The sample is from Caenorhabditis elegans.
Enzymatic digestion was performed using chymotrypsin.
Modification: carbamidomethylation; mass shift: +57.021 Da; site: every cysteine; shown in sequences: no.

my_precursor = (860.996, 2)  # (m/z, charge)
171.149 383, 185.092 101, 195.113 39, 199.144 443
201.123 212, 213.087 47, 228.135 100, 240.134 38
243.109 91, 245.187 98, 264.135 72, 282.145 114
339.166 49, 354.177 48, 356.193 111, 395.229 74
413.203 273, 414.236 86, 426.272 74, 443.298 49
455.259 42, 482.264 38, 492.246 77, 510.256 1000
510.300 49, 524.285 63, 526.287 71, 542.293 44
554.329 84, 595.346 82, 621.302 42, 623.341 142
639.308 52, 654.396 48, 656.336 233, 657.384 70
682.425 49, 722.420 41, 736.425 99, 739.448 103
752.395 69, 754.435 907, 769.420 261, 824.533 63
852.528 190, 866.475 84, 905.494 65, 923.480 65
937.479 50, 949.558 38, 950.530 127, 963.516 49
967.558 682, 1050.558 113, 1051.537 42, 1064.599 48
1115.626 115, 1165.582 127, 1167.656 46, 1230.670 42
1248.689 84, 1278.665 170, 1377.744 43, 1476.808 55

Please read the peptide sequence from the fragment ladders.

A precursor at m/z 860.996 with charge 2+ means a neutral mass of 1719.977 Da.

The y series goes from the C-terminus, and its starting value is water plus a proton (19.018):
y2 245.187: +226.169 = perhaps L/I + L/I
y? 657.384: +412.197 = a gap that this step does not resolve
y? 754.435: +97.051 = P
y? 1167.656: +413.221 = a gap that this step does not resolve
Mass difference, last y ion to MH+: 553.33 = a gap that this step does not resolve

b ladder, starting at 1.007 for a proton, read from the N-terminus:
b2 199.144: +198.137 = perhaps V + V
b4 426.272: +227.128 = a gap that may be A + R, or L/I + N, or Q + V (this step gives no order)
b5 554.329: +128.057 = Q
b6 682.425: +128.096 = K
b7 739.448: +57.023 = G
b8 852.528: +113.080 = L/I
b9 967.558: +115.030 = D
b10 1064.599: +97.041 = P
b12 1248.689: +184.090 = a gap that may be P + S (this step gives no order)
b14 1476.808: +228.119 = a gap that may be D + L/I, or E + V (this step gives no order)
Final b -> MH+ less water: 226.17 = perhaps L/I + L/I

Putting the steps together: [198.137][227.128]QKGLDP[184.090][228.119][226.169]. This is not a full sequence. L is written for L/I.

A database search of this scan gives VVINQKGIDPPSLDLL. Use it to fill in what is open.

The gap of 198.137 is VV, calculated 198.137.
The gap of 227.128 is IN, calculated 227.127.
The gap of 184.090 is PS, calculated 184.085.
The gap of 228.119 is LD, calculated 228.111.
The gap of 226.169 is LL, calculated 226.168.
Peptide mass: 1719.977 Da (calculated).

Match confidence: 99%
Explained peaks:
mz,ion
171.149,a2
185.092,internal PS
195.113,internal PP
199.144,b2
201.123,internal SL
213.087,internal DP
228.135,internal IN
243.109,internal NQ
245.187,y2
264.135,internal PPS-H2O
282.145,internal PPS
356.193,internal INQ
395.229,internal PPSL
413.203,internal PSLD
414.236,internal KGID
426.272,b4
455.259,internal VINQ
510.256,internal PPSLD
526.287,internal PSLDL
554.329,b5
623.341,internal PPSLDL
657.384,y6
682.425,b6
722.420,b7-NH3
736.425,y7-H2O
739.448,b7
754.435,y7
824.533,a8
852.528,b8
949.558,b9-H2O
950.530,b9-NH3
967.558,b9
1064.599,b10
1167.656,y11
1230.670,b12-H2O
1248.689,b12
1476.808,b14